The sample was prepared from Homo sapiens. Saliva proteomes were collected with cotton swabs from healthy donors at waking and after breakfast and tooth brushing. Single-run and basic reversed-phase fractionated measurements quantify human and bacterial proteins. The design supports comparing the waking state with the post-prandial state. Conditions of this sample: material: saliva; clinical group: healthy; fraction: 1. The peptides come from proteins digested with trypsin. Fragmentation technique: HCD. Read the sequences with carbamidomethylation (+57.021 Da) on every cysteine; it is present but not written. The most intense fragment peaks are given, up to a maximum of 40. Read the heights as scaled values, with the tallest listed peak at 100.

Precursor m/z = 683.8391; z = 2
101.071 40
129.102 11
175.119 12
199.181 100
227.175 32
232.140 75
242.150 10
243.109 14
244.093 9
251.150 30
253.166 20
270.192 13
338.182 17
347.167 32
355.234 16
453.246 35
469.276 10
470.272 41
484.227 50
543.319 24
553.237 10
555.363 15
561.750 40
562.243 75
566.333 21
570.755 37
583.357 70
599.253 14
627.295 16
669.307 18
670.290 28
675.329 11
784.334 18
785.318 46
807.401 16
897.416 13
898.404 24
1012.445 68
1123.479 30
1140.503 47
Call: LIQNLDAN[Deamidated]HDGR
Probability: 99%
Other candidates: none found
Modified residues: deamidation on N8
Monoisotopic mass: 1365.6637 Da
Precursor error: -0.0 ppm
Backbone bonds with an ion: 11 of 11
Measured neutral mass: 1365.664 Da
Order taken from the database: none
Annotation: 199.181 -> a2; 232.140 -> y2; 562.243 -> y10-NH3++; 1012.445 -> y9; 484.227 -> y4; 1140.503 -> y10; 785.318 -> y7; 561.750 -> y10-H2O++; 101.071 -> imm Q; 570.755 -> y10++; 347.167 -> y3; 227.175 -> b2; 1123.479 -> y10-NH3; 670.290 -> y6; 898.404 -> y8; 355.234 -> b3; 627.295 -> y11++; 243.109 -> internal-QN; 599.253 -> y5; 175.119 -> y1; 675.329 -> prec-NH3++; 469.276 -> b4; 242.150 -> internal-IQ